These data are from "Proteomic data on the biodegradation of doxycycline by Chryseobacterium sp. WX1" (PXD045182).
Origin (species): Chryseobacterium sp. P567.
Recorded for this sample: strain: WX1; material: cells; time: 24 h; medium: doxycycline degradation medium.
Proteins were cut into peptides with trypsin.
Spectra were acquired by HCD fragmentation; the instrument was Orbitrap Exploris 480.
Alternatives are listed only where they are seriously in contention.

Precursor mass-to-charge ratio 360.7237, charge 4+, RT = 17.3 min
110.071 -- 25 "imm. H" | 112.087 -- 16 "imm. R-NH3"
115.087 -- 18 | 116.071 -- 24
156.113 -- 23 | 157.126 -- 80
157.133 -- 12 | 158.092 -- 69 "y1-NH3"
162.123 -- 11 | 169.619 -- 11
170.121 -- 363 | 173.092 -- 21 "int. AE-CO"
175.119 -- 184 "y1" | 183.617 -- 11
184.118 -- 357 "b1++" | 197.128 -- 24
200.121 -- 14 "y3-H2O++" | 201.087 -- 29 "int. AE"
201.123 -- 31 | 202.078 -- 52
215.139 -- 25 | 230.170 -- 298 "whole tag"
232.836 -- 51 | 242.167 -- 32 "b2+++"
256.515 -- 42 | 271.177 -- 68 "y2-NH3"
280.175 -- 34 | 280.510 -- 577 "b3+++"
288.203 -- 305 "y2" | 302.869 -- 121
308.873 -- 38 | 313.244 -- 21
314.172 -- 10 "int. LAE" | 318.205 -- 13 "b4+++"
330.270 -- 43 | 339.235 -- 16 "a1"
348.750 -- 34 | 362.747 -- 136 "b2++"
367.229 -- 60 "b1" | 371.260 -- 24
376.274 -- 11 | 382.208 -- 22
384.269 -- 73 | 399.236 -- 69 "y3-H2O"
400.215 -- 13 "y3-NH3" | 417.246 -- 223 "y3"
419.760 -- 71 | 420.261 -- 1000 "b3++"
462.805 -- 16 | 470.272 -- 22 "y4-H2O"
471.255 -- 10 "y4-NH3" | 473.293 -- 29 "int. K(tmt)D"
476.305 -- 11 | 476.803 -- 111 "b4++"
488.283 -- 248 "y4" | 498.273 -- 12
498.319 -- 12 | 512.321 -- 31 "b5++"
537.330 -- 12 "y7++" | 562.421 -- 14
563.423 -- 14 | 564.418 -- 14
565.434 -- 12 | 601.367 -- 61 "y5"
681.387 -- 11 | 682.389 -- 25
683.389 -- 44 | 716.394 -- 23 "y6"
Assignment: (tmt)-HK(tmt)DLAELR (very high)
Molecular formula: C58[13C]8H112N16[15N]2O17
Calculated monoisotopic mass: 1438.8662 Da
Error: -0.3 ppm
Matched intensity: 74%
Bond coverage: 7 of 7
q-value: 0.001
Measured neutral mass: 1438.866 Da